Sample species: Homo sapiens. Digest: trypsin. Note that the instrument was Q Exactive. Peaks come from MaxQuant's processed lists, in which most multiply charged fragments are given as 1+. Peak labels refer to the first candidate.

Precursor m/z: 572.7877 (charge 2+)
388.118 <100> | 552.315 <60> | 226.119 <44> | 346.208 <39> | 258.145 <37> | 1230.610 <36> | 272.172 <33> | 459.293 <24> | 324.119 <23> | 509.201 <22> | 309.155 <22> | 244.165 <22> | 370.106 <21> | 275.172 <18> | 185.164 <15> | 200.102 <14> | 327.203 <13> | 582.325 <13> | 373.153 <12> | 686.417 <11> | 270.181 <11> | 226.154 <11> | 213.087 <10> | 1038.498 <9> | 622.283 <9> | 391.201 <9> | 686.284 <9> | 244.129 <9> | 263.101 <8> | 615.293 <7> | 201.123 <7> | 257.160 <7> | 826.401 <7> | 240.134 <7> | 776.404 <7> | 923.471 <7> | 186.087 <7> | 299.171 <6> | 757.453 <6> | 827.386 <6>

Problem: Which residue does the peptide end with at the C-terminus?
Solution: Lysine, symbol K.

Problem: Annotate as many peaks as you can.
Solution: y2 +QK = 275.172; y3 +A = 346.208; y4 +L = 459.293; y6 +NI = 686.417; y7 +A = 757.453; b3 +[-17.0265]-QEM[+15.9949] = 388.118; b6 +ANI = 686.284; y2-H2O = 257.160; y2-NH3 = 258.145; b3-CH4SO = 324.119; b3-H2O = 370.106; b5-CH4SO = 509.201; b6-CH4SO = 622.283; a2 = 213.087; int(ANI) = 299.171

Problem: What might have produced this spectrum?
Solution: [-17.0265]-QEM[+15.9949]ANILAQK
Match probability: 99%

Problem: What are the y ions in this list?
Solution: y2, y3, y4, y6 and y7.

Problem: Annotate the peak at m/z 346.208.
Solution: Assignment for m/z 346.208: y3, i.e. the last 3 residues (AQK), charge 1+.

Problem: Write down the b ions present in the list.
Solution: b3 and b6.

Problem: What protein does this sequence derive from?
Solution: Engulfment and cell motility protein 1 (ELMO1, Q92556), residues 260 to 269.